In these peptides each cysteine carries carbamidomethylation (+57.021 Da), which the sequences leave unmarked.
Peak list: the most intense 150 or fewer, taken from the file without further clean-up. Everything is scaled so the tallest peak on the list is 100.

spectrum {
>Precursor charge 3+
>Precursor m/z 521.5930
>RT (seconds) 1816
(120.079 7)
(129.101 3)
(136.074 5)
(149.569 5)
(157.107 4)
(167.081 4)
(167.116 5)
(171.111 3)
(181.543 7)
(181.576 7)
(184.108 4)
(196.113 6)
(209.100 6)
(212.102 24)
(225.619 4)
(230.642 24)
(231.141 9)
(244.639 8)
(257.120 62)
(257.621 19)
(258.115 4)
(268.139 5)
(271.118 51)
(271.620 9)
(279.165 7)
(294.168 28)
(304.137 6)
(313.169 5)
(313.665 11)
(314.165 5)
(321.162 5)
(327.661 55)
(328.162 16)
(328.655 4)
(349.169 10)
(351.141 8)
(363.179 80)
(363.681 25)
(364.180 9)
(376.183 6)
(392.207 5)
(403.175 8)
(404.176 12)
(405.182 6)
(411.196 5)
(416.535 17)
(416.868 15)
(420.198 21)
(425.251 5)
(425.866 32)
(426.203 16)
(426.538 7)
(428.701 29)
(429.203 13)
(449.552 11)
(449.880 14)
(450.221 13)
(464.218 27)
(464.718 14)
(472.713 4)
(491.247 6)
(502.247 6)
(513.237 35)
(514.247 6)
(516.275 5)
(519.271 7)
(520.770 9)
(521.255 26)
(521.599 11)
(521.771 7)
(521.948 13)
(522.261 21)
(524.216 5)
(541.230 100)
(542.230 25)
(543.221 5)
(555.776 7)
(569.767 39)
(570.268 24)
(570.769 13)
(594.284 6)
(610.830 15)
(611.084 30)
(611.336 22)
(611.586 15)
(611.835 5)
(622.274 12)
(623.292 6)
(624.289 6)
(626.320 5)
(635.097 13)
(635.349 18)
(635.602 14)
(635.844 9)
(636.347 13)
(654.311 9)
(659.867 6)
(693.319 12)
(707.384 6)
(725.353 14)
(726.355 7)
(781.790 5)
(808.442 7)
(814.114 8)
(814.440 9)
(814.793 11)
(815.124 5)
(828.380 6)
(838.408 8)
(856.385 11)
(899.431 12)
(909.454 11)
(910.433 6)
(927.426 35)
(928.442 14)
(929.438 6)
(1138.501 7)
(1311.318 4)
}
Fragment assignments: 425.251 = y4+; 707.384 = y7+; 909.454 = y9+; 404.176 = b3+; 541.230 = b4+; 271.118 = b4++; 654.311 = b5+; 327.661 = b5++; 725.353 = b6+; 363.179 = b6++; 856.385 = b7+; 428.701 = b7++; 927.426 = b8+; 464.218 = b8++; 569.767 = b10++; 411.196 = y8-NH3++; 513.237 = a4+; 626.320 = a5+; 899.431 = a8+; 171.111 = internal AV; 184.108 = internal PN-CO; 212.102 = internal PN; 420.198 = internal APNH; 271.620 = b4++ iso1; 328.162 = b5++ iso1; 363.681 = b6++ iso1; 364.180 = b6++ iso2; 405.182 = b3+ iso1; 429.203 = b7++ iso1; 464.718 = b8++ iso1; 542.230 = b4+ iso1; 570.268 = b10++ iso1; 570.769 = b10++ iso2; 726.355 = b6+ iso1
Interpretation: RSCHLAMAPNHAVV
Confidence in the match: very high, 99%
Elemental formula: C65H107N23O18S2; Precursor error: -2.2 ppm; Backbone bonds with an ion: 7 of 13; Organism: Homo sapiens

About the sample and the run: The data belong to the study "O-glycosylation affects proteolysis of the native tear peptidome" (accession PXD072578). The material is from Homo sapiens. Experimental condition: material: tear fluid; extract: endogenous peptides (10 kDa filtrate). The workflow contained no protease digestion step. Fragmentation was carried out by HCD, with Orbitrap Eclipse as the instrument.